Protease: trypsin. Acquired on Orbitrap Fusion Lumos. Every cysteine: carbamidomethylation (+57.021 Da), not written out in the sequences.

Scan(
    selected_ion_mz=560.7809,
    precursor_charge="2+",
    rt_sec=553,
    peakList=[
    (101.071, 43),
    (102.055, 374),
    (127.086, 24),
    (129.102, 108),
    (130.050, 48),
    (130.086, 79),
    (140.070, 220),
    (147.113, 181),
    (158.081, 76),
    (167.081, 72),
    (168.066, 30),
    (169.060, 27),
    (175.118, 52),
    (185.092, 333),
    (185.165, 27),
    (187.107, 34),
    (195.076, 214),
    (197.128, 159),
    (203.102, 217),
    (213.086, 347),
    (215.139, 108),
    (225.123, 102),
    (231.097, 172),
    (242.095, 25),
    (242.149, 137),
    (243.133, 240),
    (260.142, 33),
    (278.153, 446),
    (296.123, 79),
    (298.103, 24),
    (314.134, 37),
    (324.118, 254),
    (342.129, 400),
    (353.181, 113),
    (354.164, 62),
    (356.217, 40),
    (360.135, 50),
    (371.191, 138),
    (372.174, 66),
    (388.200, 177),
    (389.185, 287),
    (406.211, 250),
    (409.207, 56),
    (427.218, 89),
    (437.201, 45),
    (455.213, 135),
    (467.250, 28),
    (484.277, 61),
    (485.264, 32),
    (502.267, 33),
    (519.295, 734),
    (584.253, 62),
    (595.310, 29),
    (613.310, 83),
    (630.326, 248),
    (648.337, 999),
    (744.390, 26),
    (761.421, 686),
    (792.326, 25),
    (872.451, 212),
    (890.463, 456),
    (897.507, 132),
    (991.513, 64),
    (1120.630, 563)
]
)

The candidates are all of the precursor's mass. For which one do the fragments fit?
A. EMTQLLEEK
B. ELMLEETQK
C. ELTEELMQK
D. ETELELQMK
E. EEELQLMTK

It's D: ETELELQMK.

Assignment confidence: confident, 99%
Peak annotations:
101.07 immonium Q
102.06 a1
129.10 y1-H2O
130.09 y1-NH3
147.11 y1
203.10 a2
213.09 b2-H2O
215.14 internal-EL-CO
225.12 internal-EL-H2O
231.10 b2
242.15 internal-LQ
243.13 internal-EL
260.14 y2-H2O
278.15 y2
342.13 b3-H2O
353.18 internal-ELQ-H2O
354.16 internal-ELE-H2O
356.22 internal-LEL
360.14 b3
371.19 internal-ELQ
372.17 internal-ELE
388.20 y3-H2O
389.19 y3-NH3
406.21 y3
455.21 b4-H2O
484.28 internal-LELQ
502.27 y4-NH3
519.30 y4
584.25 b5-H2O
630.33 y5-H2O
648.34 y5
744.39 y6-NH3
761.42 y6
872.45 y7-H2O
890.46 y7
991.51 y8